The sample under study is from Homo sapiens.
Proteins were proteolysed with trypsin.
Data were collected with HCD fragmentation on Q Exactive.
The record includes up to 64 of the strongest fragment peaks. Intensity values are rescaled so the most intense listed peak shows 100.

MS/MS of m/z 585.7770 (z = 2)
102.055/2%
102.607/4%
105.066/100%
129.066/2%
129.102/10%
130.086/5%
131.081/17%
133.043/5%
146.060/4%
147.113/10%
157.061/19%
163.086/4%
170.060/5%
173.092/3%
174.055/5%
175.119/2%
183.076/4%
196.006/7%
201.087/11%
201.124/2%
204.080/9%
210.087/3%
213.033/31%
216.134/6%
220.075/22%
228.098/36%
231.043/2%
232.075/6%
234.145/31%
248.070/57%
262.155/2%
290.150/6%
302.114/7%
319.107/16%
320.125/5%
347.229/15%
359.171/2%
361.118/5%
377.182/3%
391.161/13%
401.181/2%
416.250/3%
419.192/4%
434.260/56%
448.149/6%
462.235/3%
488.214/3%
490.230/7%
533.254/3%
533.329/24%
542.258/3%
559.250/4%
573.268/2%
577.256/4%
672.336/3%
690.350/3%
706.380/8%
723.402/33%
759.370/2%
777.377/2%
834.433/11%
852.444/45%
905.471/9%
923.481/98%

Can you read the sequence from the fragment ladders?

The neutral mass of the precursor (m/z 585.7770, 2+) is 1169.539 Da.

Beginning at water plus a proton (19.018), read the y ions from the C-terminus:
y1 147.113: +128.095 = K
y2 234.145: +87.032 = S
y3 347.229: +113.084 = L/I
y4 434.260: +87.031 = S
y5 533.329: +99.069 = V
y6 723.402: +190.073 = W(+3.99)
y7 852.444: +129.042 = E
y8 923.481: +71.037 = A
Last y ion to MH+: 247.07 = a mass that would fit C(+57.02) + S

The b series goes from the N-terminus, and its starting value is a proton (1.007):
b2 248.070: +247.063 = a mass that would fit C(+57.02) + S
b3 319.107: +71.037 = A
b4 448.149: +129.042 = E

Combined: [247.063]AEW[Trp->Kynurenin]VSLSK. These steps give only the mass of each gap. Any L could be I.

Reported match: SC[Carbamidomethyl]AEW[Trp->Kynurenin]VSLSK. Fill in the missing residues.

247.063 Da is SC[Carbamidomethyl], whose residues add up to 247.063.
Its calculated mass is 1169.539 Da, and the precursor gives 1169.539.

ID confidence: strong, 90%
Assigned peaks: imm E = 102.055; y1-H2O+ = 129.102; y1-NH3+ = 130.086; imm C(cam) = 133.043; y1+ = 147.113; int(AE-CO) = 173.092; int(AE-H2O) = 183.076; int(AE) = 201.087; int(SL) = 201.124; int(C[Carbamidomethyl]A-CO) = 204.080; y2-H2O+ = 216.134; a2+ = 220.075; int(C[Carbamidomethyl]A) = 232.075; y2+ = 234.145; b2+ = 248.070; int(W[Trp->Kynurenin]V-CO) = 262.155; int(W[Trp->Kynurenin]V) = 290.150; int(EW[Trp->Kynurenin]-H2O) = 302.114; b3+ = 319.107; int(EW[Trp->Kynurenin]) = 320.125; y3+ = 347.229; int(W[Trp->Kynurenin]VS-H2O) = 359.171; int(C[Carbamidomethyl]AE) = 361.118; int(W[Trp->Kynurenin]VS) = 377.182; int(AEW[Trp->Kynurenin]) = 391.161; int(EW[Trp->Kynurenin]V-H2O) = 401.181; y4-H2O+ = 416.250; int(EW[Trp->Kynurenin]V) = 419.192; y4+ = 434.260; b4+ = 448.149; int(AEW[Trp->Kynurenin]V) = 490.230; y9-H2O++ = 533.254; y5+ = 533.329; y9++ = 542.258; y6-NH3+ = 706.380; y6+ = 723.402; y7-H2O+ = 834.433; y7+ = 852.444; y8-H2O+ = 905.471; y8+ = 923.481